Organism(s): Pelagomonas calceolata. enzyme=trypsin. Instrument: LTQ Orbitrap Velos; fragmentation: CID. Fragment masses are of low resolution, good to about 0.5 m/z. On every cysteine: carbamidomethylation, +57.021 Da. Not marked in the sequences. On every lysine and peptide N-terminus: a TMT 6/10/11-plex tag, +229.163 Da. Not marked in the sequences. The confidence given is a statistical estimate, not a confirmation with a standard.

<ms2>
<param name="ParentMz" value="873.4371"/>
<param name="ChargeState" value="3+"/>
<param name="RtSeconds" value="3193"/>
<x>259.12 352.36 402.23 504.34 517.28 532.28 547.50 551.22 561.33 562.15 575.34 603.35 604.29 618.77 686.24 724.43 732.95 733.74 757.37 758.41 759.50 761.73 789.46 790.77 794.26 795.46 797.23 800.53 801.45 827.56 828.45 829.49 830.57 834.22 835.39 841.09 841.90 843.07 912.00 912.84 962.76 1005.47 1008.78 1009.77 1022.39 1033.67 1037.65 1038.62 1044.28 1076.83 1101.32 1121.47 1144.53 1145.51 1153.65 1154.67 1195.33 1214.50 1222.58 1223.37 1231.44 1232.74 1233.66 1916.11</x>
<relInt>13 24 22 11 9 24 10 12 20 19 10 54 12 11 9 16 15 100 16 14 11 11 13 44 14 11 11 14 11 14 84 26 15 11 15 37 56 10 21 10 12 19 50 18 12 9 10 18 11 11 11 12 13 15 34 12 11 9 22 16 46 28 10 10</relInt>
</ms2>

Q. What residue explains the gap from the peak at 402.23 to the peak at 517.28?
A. Observed 115.05, residue mass 115.03, matched to aspartate (D).

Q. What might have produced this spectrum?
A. TSNAPGAPLDSATLAGFDADDRAR (high, 99%)

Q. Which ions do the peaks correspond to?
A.
- 402.23: y3 +RAR
- 517.28: y4 +D
- 259.12: y4^2
- 352.36: y6^2 +AD
- 1022.39: y9 +GFD
- 547.50: y10^2 +A
- 733.74: y14^2
- 790.77: y15^2 +D
- 1008.78: y20^2
- 1044.28: y21^2 +A
- 1101.32: y22^2 +N
- 1144.53: y23^2 +S
- 532.28: b3 +TSN
- 603.35: b4 +A
- 757.37: b6 +PG
- 828.45: b7 +A
- 1038.62: b9 +PL
- 1153.65: b10 +D
- 827.56: b16^2
- 1916.11: b18 +FD
- 686.24: y6-NH3
- 1005.47: y9-NH3
- 724.43: y14-H2O^2
- 504.34: a3
- 575.34: a4
- 1222.58: b23^2 or b11-H2O
- 604.29: b4 M+1
- 829.49: b7 M+1
- 1154.67: b10 M+1